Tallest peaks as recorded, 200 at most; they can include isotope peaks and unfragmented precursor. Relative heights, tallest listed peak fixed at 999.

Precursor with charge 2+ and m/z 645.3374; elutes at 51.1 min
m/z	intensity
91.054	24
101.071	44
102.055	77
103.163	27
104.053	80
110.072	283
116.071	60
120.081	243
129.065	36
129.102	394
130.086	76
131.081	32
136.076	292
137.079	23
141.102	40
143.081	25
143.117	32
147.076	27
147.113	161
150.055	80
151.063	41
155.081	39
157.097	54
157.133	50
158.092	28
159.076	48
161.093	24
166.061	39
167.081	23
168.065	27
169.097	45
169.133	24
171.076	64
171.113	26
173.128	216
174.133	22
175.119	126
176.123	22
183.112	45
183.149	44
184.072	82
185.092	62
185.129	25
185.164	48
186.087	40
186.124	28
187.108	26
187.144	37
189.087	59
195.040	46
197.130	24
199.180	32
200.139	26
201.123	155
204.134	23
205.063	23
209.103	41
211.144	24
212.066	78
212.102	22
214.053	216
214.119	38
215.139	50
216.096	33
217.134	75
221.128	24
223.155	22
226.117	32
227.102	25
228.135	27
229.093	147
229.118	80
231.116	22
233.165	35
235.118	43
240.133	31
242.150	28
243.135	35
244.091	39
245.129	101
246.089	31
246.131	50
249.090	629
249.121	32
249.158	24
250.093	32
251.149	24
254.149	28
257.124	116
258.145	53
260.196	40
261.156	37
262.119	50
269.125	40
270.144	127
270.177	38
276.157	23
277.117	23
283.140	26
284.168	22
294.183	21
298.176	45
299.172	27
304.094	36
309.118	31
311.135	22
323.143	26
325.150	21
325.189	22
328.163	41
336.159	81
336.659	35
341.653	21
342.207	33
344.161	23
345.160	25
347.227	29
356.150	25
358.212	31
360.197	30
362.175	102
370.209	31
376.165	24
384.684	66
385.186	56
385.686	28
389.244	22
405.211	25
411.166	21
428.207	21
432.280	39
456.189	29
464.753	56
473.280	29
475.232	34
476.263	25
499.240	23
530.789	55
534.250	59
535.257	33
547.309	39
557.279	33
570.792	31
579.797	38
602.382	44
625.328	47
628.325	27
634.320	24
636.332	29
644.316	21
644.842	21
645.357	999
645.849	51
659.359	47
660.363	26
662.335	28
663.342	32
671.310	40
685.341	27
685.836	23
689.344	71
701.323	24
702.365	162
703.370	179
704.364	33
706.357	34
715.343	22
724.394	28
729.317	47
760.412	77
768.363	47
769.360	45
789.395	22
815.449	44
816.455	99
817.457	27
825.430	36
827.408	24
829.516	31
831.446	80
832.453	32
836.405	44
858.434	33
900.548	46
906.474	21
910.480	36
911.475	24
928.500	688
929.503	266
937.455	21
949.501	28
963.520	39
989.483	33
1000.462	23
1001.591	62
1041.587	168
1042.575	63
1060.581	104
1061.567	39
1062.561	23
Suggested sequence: TM(ox)LPATWLNAR (prob. 99%)
Calculated mass: 1288.6598 Da | Precursor error: +0.4 ppm | Backbone bonds with an ion: 8 of 10 | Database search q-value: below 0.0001 | Neutral mass: 1288.660 Da | Order taken from the database: T1-M2, N9-A10
Explained peaks: 104.053 imm M | 158.092 y1-NH3 | 175.119 y1 | 176.123 y1 13C | 185.092 b2-CH4SO | 249.090 b2 | 250.093 b2 13C | 270.144 internal PAT | 298.176 b3-CH4SO | 299.172 internal LNA | 344.161 b3-H2O | 360.197 y3 | 362.175 b3 | 464.753 y8++ | 473.280 y4 | 636.332 p-H2O++ | 659.359 y5 | 660.363 y5 13C | 760.412 y6 | 831.446 y7 | 832.453 y7 13C | 910.480 y8-H2O | 928.500 y8 | 929.503 y8 13C | 1041.587 y9

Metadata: The sample material stems from Maribacter sp. MAR_2009_72. Proteolytic enzyme: trypsin. The instrument was Q Exactive HF, and the fragmentation method was HCD.